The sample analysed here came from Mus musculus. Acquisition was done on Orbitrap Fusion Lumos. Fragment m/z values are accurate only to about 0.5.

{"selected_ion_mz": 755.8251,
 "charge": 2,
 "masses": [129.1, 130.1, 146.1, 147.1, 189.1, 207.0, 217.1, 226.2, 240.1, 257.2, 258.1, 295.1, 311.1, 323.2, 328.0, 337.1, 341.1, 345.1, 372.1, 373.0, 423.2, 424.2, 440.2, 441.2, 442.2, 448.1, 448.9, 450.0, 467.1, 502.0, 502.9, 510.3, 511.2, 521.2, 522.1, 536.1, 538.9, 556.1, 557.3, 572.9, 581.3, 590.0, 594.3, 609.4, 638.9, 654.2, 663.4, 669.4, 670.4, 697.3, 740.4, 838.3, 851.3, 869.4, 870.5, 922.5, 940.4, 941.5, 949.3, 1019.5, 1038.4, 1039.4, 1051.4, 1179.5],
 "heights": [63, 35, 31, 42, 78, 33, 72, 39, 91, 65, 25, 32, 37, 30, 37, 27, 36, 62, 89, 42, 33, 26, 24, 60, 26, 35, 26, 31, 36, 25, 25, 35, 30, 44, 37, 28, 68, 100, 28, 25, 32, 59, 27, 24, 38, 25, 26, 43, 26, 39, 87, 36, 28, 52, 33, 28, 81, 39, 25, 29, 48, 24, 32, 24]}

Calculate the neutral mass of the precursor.
With 1.00728 as the proton mass, (m/z − 1.00728) × 2 = 1509.636 Da.

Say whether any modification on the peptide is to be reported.
Yes. To be listed: phosphorylation on S10.

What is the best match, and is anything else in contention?
SEQQAEALDS[Phospho]PQK
Reliability: 99%

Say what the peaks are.
372.1 [y3], 740.4 [y7-H3PO4], 940.4 [y9-H3PO4], 189.1 [a2], 217.1 [b2], 129.1 [y1-H2O], 345.1 [b3], 441.2 [y4-H3PO4], 869.4 [y8-H3PO4], 1038.4 [y9], 669.4 [y6-H3PO4], 147.1 [y1], 941.5 [y9-H3PO4 isotope], 838.3 [y7], 870.5 [y8-H3PO4 isotope], 663.4 [y12-H3PO4^2], 654.2 [y5], 949.3 [y8-H2O], 1039.4 [y9 isotope]

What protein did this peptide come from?
Leucine-rich repeat flightless-interacting protein 1 (Lrrfip1, Q3UZ39), residues 538 to 550.

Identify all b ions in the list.
b2 and b3.